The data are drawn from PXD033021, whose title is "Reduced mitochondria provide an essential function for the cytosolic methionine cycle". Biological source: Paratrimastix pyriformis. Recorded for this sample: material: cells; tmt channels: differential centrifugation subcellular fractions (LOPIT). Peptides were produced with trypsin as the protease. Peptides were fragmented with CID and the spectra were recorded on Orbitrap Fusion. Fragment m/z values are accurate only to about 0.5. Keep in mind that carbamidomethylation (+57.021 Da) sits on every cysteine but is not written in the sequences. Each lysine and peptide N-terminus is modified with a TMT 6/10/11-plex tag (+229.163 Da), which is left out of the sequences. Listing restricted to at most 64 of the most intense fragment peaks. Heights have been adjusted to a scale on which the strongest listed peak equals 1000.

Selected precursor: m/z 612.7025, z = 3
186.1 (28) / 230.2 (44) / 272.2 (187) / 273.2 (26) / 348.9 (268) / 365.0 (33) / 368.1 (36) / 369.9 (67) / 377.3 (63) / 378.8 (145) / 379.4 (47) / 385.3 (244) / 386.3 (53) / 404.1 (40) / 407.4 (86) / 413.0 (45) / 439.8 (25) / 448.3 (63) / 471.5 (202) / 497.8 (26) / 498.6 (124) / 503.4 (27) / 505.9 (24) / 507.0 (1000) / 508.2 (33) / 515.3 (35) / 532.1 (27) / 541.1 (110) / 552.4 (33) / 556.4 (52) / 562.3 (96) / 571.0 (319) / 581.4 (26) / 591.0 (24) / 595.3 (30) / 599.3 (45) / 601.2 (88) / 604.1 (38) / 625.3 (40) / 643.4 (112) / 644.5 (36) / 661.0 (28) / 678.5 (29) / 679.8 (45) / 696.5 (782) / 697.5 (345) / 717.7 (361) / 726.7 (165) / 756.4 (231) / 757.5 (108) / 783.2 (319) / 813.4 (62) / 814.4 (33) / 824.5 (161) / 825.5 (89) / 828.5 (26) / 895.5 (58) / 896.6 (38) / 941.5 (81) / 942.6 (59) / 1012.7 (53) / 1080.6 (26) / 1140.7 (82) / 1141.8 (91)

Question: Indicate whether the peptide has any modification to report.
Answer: No, none to report.

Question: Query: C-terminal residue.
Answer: Arginine, R.

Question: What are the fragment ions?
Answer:
y(2)	272.2
y(3)	385.3
y(6)	696.5
y(6)^2	348.9
y(7)	824.5
y(8)	895.5
y(8)^2	448.3
y(10)	1080.6
y(10)^2	541.1
b(3)	556.4
b(4)	643.4
b(5)	756.4
b(5)^2	378.8
b(6)	813.4
b(6)^2	407.4
b(7)	941.5
b(7)^2	471.5
b(8)	1012.7
b(8)^2	507.0
b(9)	1140.7
b(9)^2	571.0
b(12)^2	726.7
b(13)^2	783.2
y(5)-H2O	581.4
y(6)-H2O	678.5
b(4)-H2O	625.3
b(8)-H2O^2	497.8
b(11)-H2O^2	661.0
b(12)-H2O^2	717.7
y(3) iso1	386.3
b(4) iso1	644.5
y(6) iso1	697.5
b(5) iso1	757.5
b(6) iso1	814.4
y(7) iso1	825.5
y(8) iso1	896.6
b(7) iso1	942.6

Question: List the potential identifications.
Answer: VLNSIGQAQPTLLPR (prob. 99%)

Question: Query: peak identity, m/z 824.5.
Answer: m/z 824.5 is due to y(7), that is, the last 7 residues (QPTLLPR), charge 1+.